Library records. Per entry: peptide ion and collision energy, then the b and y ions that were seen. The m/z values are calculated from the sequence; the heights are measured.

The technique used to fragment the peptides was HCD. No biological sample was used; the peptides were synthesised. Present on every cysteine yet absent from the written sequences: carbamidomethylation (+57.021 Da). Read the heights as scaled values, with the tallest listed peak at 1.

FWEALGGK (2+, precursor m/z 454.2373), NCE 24
760.399	0.318 = y7
647.319	0.013 = b5
574.320	1.000 = y6
534.235	0.018 = b4
463.198	0.039 = b3
445.277	0.177 = y5
380.703	0.068 = y7^2
374.240	0.066 = y4
334.155	0.344 = b2
261.156	0.090 = y3
204.134	0.025 = y2
147.113	0.029 = y1

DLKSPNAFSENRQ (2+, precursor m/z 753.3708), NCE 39
1277.623	0.037 = y11
1149.528	0.513 = y10
1062.496	1.000 = y9
965.444	0.197 = y8
851.401	0.220 = y7
780.363	0.256 = y6
639.315	0.023 = y11^2
633.295	0.285 = y5
546.263	0.069 = y4
531.752	0.047 = y9^2
444.245	0.335 = b4
417.220	0.315 = y3
357.213	0.114 = b3
303.178	0.068 = y2
229.118	0.066 = b2
147.076	0.060 = y1

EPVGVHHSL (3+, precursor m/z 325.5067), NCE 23
748.410	0.010 = y7
649.342	0.099 = y6
592.320	0.015 = y5
493.252	0.224 = y4
423.235	0.045 = y8^2
422.209	0.012 = b8^2
374.709	0.224 = y7^2
356.193	0.073 = y3
326.171	0.042 = b3
325.174	1.000 = y6^2
296.664	0.055 = y5^2
247.130	0.153 = y4^2
219.134	0.069 = y2
132.102	0.038 = y1
110.071	0.024 = Imm-H

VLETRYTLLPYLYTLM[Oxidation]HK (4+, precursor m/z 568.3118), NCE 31
1181.602	0.350 = y9
1089.630	0.257 = b9
1084.550	0.223 = y8
976.546	0.316 = b8
921.486	0.520 = y7
863.462	0.097 = b7
808.402	1.000 = y6
724.391	0.097 = y17^3
686.696	0.120 = y16^3
647.847	0.080 = y10^2
645.339	0.549 = y5
643.682	0.029 = y15^3
593.845	0.085 = b10^2
591.305	0.953 = y9^2
544.291	0.282 = y4
542.778	0.072 = y8^2
488.777	0.096 = b8^2
461.247	0.137 = y7^2
431.207	0.207 = y3
404.705	0.184 = y6^2
394.539	0.016 = y9^3
342.202	0.014 = b3
323.173	0.056 = y5^2
284.172	0.216 = y2
213.160	0.358 = b2
147.113	0.067 = y1

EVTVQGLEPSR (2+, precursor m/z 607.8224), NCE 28
1085.595	0.004 = y10
986.527	0.463 = y9
885.479	0.258 = y8
856.441	0.015 = b8
786.410	1.000 = y7
727.398	0.014 = b7
658.352	0.996 = y6
614.314	0.016 = b6
601.330	0.117 = y5
557.293	0.031 = b5
493.767	0.078 = y9^2
488.246	0.257 = y4
443.243	0.047 = y8^2
429.234	0.055 = b4
393.709	0.128 = y7^2
359.204	0.447 = y3
330.166	0.220 = b3
262.151	0.013 = y2
229.118	0.200 = b2
175.119	0.024 = y1

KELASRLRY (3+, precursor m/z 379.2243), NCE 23
504.285	1.000 = y8^2
451.266	0.008 = y3
442.266	0.002 = b4
439.764	0.339 = y7^2
383.222	0.039 = y6^2
371.229	0.004 = b3
347.703	0.005 = y5^2
343.203	0.002 = b6^2
338.182	0.002 = y2
258.145	0.004 = b2
182.081	0.012 = y1

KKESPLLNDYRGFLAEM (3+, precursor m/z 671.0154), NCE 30
1215.546	0.042 = y10
1025.563	0.060 = b9
986.476	0.032 = y8
931.494	0.752 = b16^2
910.536	0.024 = b8
866.973	1.000 = b15^2
831.454	0.631 = b14^2
823.413	0.087 = y7
796.493	0.038 = b7
774.912	0.291 = b13^2
701.378	0.041 = b12^2
683.409	0.066 = b6
672.867	0.045 = b11^2
610.291	0.014 = y5
570.325	0.014 = b5
513.285	0.059 = b9^2
473.272	0.065 = b4
463.222	0.019 = y4
398.750	0.049 = b7^2
386.240	0.046 = b3
350.138	0.057 = y3
342.208	0.064 = b6^2
279.101	0.117 = y2
257.197	0.059 = b2
150.058	0.874 = y1
129.102	0.477 = b2^2

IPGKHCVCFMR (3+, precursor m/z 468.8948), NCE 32
1009.417	0.452 = y7
872.358	0.586 = y6
712.327	0.262 = y5
646.296	1.000 = y10^2
613.258	0.486 = y4
597.770	0.575 = y9^2
569.259	0.130 = y8^2
505.212	0.617 = y7^2
453.228	0.132 = y3
306.159	0.069 = y2
175.119	0.329 = y1